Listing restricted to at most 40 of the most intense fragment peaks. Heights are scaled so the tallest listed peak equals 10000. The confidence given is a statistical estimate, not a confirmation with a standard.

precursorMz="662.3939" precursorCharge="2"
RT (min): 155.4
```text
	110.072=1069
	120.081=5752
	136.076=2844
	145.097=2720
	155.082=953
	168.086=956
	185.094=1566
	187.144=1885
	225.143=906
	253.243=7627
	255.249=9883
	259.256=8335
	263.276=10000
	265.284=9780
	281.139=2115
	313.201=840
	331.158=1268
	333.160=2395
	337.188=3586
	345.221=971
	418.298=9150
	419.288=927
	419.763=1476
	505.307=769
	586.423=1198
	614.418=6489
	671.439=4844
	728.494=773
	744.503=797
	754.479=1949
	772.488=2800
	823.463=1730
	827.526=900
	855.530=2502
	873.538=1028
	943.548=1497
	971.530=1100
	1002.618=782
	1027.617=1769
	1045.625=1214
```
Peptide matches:
1) [TMTpro]-LPVGTTATLF (confident)
Elemental formula: C56[13C]7H103N11[15N]2O17
Intensity explained: 34%
Bonds covered: 6 of 9
Termini: one end was not made by the enzyme
Residues the ladder does not order: P2-V3, A7-T8, L9-F10
Fragment assignments: 120.08 = F immonium, 331.16 = internal-GTTA, 418.30 = b1, 586.42 = a3, 614.42 = b3, 671.44 = b4, 754.48 = b5-H2O, 772.49 = b5, 855.53 = b6-H2O, 873.54 = b6, 1027.62 = b8-H2O, 1045.63 = b8

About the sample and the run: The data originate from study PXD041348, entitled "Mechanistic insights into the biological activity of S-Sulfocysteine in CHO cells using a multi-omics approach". This one is from Cricetulus griseus. Recorded for this sample: run type: fraction series; strain: CHO-K1 GS; material: cells; extract: tryptic peptides, high pH reversed-phase fraction; fraction: fraction 4. The peptides come from proteins digested with trypsin. What were the spectra measured on? timsTOF Pro.